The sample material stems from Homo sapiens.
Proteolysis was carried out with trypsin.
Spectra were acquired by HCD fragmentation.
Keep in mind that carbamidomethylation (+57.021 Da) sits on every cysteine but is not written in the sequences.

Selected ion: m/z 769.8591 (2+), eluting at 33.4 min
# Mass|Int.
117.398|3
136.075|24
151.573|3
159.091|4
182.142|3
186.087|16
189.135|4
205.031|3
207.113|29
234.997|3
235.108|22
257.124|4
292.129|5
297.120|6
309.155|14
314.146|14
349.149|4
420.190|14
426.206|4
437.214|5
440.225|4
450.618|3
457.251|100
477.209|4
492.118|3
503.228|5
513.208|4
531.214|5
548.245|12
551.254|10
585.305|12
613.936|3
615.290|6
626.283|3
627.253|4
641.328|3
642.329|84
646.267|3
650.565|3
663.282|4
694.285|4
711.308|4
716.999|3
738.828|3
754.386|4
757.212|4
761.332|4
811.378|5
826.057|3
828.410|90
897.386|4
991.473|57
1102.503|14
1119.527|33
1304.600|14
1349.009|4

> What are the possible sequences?
AYGQQYWGQPGNR(me)
Confidence: 99%

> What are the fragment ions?
189.135,y1
457.251,y4
585.305,y5
642.329,y6
828.410,y7
991.473,y8
1119.527,y9
1304.600,y11
235.108,b2
292.129,b3
420.190,b4
548.245,b5
711.308,b6
897.386,b7
440.225,y4-NH3
811.378,y7-NH3
1102.503,y9-NH3
531.214,b5-NH3
694.285,b6-NH3
207.113,a2
186.087,internal-GQ
257.124,internal-QQ
314.146,internal-GQQ
349.149,internal-YGQ
477.209,internal-YGQQ
136.075,Y immonium
159.091,W immonium